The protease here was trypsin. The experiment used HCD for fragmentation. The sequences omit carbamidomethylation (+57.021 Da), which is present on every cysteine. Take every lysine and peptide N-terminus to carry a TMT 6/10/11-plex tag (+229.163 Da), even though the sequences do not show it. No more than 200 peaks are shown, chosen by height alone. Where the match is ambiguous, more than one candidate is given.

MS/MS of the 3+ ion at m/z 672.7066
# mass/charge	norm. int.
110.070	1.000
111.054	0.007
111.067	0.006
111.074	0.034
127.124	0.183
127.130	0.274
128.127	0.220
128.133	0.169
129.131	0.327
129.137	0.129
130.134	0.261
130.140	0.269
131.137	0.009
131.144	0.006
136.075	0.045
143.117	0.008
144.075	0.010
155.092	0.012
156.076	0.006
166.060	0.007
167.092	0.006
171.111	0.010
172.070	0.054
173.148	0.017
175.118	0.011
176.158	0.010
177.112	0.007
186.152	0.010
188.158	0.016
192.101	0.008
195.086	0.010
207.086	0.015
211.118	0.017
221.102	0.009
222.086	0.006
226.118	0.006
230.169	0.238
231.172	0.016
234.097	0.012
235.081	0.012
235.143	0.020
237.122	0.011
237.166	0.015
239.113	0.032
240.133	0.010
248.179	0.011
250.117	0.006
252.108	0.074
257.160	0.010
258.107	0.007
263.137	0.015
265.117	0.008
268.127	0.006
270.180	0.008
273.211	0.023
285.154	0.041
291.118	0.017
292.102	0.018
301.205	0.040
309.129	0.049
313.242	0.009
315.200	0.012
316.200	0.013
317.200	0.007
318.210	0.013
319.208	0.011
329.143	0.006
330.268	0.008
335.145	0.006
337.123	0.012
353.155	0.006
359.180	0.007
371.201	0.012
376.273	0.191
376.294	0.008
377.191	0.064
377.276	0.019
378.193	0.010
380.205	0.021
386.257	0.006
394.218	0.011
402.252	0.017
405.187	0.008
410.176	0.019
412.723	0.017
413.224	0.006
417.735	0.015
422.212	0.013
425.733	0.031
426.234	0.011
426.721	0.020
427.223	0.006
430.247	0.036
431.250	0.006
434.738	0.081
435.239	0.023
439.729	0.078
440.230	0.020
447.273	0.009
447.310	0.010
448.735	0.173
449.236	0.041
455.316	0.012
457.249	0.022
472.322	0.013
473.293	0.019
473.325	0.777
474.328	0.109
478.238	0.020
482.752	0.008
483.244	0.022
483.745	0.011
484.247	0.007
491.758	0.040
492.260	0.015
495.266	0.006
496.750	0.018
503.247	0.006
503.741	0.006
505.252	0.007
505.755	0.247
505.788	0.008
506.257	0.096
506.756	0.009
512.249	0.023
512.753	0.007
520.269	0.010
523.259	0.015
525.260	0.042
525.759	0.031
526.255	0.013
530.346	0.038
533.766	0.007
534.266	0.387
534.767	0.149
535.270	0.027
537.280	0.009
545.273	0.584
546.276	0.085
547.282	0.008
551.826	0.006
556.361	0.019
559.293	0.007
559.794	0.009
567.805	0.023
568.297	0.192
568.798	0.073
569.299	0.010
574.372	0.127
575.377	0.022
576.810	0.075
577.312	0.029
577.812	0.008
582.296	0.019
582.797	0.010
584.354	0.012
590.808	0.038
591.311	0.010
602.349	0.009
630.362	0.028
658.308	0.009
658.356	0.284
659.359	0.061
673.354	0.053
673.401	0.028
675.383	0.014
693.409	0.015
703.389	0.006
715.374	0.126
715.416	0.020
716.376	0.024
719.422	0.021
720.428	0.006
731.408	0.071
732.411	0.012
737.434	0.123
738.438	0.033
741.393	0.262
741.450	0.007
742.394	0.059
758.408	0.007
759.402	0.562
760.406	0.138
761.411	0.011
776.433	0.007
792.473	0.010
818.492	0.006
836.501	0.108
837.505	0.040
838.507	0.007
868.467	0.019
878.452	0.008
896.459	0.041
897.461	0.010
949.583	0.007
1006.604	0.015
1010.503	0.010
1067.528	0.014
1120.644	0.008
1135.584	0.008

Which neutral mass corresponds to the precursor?
2015.098 Da, found by subtracting 1.00728 from the m/z and multiplying the difference by 3.

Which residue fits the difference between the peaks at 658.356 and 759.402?
Measured gap 101.046 versus residue mass 101.048: a match to threonine (T).

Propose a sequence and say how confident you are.
1. AEDITHNGIVYTPK	very high, 99%

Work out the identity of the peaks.
376.273 [y_1 +K], 473.325 [y_2 +P], 237.166 [y_2^2], 574.372 [y_3 +T], 737.434 [y_4 +Y], 836.501 [y_5 +V], 949.583 [y_6 +I], 1006.604 [y_7 +G], 1120.644 [y_8 +N], 301.205 [b_1 +A], 430.247 [b_2 +E], 545.273 [b_3 +D], 658.356 [b_4 +I], 759.402 [b_5 +T], 896.459 [b_6 +H], 448.735 [b_6^2], 1010.503 [b_7 +N], 505.755 [b_7^2], 1067.528 [b_8 +G], 534.266 [b_8^2], 590.808 [b_9^2 +I], 455.316 [y_2-18], 556.361 [y_3-18], 719.422 [y_4-18], 818.492 [y_5-18], 551.826 [y_8-18^2], 741.393 [b_5-18], 878.452 [b_6-18], 439.729 [b_6-18^2], 496.750 [b_7-18^2], 525.260 [b_8-18^2], 582.296 [b_9-17^2], 273.211 [a_1], 402.252 [a_2], 630.362 [a_4], 731.408 [a_5], 868.467 [a_6], 143.117 [internal GI-28], 144.075 [internal NG-28], 171.111 [internal GI], 172.070 [internal NG], 211.118 [internal TH-28], 221.102 [internal TH-18], 235.143 [internal VY-28], 237.122 [internal YT-28], 239.113 [internal TH], 252.108 [internal HN], 263.137 [internal VY], 265.117 [internal YT], 270.180 [internal GIV], 285.154 [internal NGI], 309.129 [internal HNG], 335.145 [internal THN-18], 353.155 [internal THN], 410.176 [internal THNG], 422.212 [internal HNGI], 110.070 [Imm-H], 136.075 [Imm-Y], 230.169 [whole tag], 127.124 [tag reporter], 127.130 [tag reporter], 128.127 [tag reporter], 128.133 [tag reporter], 129.131 [tag reporter], 129.137 [tag reporter], 130.134 [tag reporter], 130.140 [tag reporter], 131.137 [tag reporter], 131.144 [tag reporter], 111.074 [Imm-H iso1], 231.172 [whole tag iso1], 377.276 [y_1 iso1], 431.250 [b_2 iso1], 440.230 [b_6-18^2 iso1], 449.236 [b_6^2 iso1], 474.328 [y_2 iso1], 506.257 [b_7^2 iso1], 506.756 [b_7^2 iso2], 525.759 [b_8-18^2 iso1], 534.767 [b_8^2 iso1], 535.270 [b_8^2 iso2], 546.276 [b_3 iso1], 547.282 [b_3 iso2], 575.377 [y_3 iso1], 582.797 [b_9-17^2 iso1], 591.311 [b_9^2 iso1], 659.359 [b_4 iso1], 720.428 [y_4-18 iso1], 732.411 [a_5 iso1], 738.438 [y_4 iso1], 742.394 [b_5-18 iso1], 760.406 [b_5 iso1], 761.411 [b_5 iso2], 837.505 [y_5 iso1], 838.507 [y_5 iso2], 897.461 [b_6 iso1]

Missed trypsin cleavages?
Missed sites: 0.

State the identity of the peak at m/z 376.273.
Peak at m/z 376.273, assigned y_1: the last residue (K), charge 1+.

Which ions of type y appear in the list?
y1, y2, y3, y4, y5, y6, y7 and y8.